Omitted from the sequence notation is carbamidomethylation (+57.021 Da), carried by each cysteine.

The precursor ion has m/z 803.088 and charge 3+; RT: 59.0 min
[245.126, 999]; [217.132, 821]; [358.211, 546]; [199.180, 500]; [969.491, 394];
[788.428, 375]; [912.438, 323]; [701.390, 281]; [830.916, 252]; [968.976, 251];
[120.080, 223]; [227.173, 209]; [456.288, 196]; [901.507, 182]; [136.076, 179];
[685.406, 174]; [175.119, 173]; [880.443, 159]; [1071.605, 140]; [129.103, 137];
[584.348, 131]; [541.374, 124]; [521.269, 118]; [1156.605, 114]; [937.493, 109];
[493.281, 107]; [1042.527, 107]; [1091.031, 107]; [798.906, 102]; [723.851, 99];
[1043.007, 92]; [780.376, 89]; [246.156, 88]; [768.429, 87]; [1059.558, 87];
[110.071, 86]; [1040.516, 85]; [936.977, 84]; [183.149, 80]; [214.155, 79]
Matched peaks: 110.071 -> H immonium; 120.080 -> F immonium; 136.076 -> Y immonium; 175.119 -> y1; 199.180 -> a2; 217.132 -> internal PF-CO; 227.173 -> b2; 245.126 -> internal PF; 246.156 -> y2; 358.211 -> internal LPF; 456.288 -> y4; 584.348 -> y6; 685.406 -> y7; 723.851 -> y13^2; 768.429 -> y8-CH4SO; 780.376 -> y14^2; 788.428 -> b13^2; 798.906 -> y15-CH4SO^2; 830.916 -> y15^2; 912.438 -> b15^2; 936.977 -> y17-CH4SO^2; 968.976 -> y17^2; 969.491 -> y9; 1040.516 -> y10; 1042.527 -> y18^2; 1091.031 -> y19^2
Matches: {"ILPFLYTLNYEAHM(+15.99)TGAPIAR": "75%", "ILPFLYTLNYEAH(+15.99)MTGAPIAR": "25%"}
The site of the modification is ambiguous.
Observed mass: 2406.242 Da

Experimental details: The sample analysed here came from Arabidopsis thaliana. Recorded for this sample: strain: Col-0; material: seedling nuclei; time: 15-day-old seedlings; medium: MS medium with 1% sucrose; extract: nuclear protein extract. Digestion: trypsin. Instrument = Q Exactive Plus.